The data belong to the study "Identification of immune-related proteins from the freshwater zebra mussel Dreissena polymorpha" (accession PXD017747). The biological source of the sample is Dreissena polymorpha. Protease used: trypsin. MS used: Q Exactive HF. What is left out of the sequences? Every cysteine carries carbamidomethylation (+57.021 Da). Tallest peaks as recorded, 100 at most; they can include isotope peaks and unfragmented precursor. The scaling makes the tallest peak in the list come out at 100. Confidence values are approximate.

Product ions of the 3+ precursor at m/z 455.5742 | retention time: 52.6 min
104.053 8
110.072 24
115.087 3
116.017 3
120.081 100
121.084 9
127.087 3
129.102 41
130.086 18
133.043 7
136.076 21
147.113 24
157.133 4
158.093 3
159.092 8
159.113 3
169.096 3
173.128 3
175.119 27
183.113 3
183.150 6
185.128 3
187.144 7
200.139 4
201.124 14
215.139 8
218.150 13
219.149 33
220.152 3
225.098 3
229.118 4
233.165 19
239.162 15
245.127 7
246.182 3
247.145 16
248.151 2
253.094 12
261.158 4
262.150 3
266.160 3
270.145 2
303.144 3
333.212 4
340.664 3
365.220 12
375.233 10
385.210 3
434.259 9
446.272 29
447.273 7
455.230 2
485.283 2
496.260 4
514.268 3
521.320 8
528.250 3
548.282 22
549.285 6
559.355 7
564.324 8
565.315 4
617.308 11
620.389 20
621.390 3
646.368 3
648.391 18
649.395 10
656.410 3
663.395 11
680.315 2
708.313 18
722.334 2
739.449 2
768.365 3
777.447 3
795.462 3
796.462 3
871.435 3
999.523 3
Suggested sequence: LDHKFDLMFAK, confident, 99%
Elemental formula: C64H97N15O16S; Calculated mass: 1363.6958 Da; Precursor mass error: +3.6 ppm; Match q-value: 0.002; Neutral mass: 1363.701 Da
Peak labels: M immonium at 104.053; H immonium at 110.072; F immonium at 120.081; F immonium 13C at 121.084; y1-H2O at 129.102; y1-NH3 at 130.086; y1 at 147.113; y3++ at 183.113; y2-H2O at 200.139; a2 at 201.124; y2 at 218.150; b2 at 229.118; y3 at 365.220; y4 at 496.260; y10-H2O++ at 617.308; y7 at 871.435; y8 at 999.523